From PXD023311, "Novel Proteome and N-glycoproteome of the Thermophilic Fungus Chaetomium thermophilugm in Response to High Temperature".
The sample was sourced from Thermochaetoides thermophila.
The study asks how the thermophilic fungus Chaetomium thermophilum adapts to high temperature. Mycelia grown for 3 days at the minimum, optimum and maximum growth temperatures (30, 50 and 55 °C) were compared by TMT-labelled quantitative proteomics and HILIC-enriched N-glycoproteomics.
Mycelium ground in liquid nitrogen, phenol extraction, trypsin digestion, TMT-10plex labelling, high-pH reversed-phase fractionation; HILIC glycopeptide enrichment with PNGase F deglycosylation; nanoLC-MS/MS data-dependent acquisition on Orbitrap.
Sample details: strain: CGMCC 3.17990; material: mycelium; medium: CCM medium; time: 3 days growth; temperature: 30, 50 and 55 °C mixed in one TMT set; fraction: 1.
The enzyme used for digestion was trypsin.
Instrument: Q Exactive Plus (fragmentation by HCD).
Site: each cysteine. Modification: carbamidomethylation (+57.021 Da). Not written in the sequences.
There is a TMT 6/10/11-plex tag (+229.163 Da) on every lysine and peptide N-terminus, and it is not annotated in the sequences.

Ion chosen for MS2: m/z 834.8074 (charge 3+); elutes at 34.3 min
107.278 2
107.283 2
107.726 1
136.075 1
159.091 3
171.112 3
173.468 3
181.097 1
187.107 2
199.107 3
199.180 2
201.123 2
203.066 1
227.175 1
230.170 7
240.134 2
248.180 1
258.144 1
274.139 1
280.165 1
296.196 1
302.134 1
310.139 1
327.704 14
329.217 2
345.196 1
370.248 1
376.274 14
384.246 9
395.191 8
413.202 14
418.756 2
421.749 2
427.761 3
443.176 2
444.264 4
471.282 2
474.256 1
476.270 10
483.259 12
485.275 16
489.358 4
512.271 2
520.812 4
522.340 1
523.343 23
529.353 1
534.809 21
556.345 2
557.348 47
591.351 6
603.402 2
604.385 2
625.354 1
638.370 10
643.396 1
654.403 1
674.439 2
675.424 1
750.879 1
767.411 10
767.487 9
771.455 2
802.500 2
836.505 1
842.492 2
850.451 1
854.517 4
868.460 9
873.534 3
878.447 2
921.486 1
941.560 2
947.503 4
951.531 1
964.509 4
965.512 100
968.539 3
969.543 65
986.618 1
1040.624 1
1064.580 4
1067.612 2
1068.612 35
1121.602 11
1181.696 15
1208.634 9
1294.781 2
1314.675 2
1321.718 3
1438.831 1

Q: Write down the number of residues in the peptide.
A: 19 residues.

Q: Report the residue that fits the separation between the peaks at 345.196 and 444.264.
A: The spacing of 99.068 matches valine (V), whose residue mass is 99.068.

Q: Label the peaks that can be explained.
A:
  376.274 y1
  523.343 y2
  638.370 y3
  767.411 y4
  868.460 y5
  965.512 y6
  483.259 y6²⁺
  1064.580 y7
  1121.602 y8
  1208.634 y9
  1321.718 y10
  345.196 b1
  444.264 b2
  557.348 b3
  654.403 b4
  767.487 b5
  854.517 b6
  969.543 b7
  1068.612 b8
  1181.696 b9
  1294.781 b10
  1438.831 b12
  850.451 y5-H2O
  947.503 y6-H2O
  474.256 y6-H2O²⁺
  836.505 b6-H2O
  951.531 b7-H2O
  529.353 a3
  171.112 int. PT-CO
  181.097 int. PT-H2O
  199.107 int. PT
  199.180 int. II-CO
  201.123 int. LS
  203.066 int. SD
  227.175 int. II
  240.134 int. ISG-H2O
  258.144 int. ISG
  302.134 int. SDV
  413.202 int. PLSD
  443.176 int. PTED
  512.271 int. PLSDV
  625.354 int. PLSDVI
  230.170 cleaved tag

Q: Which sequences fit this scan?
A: DVLPLSDVIISGVPTEDFK (99%)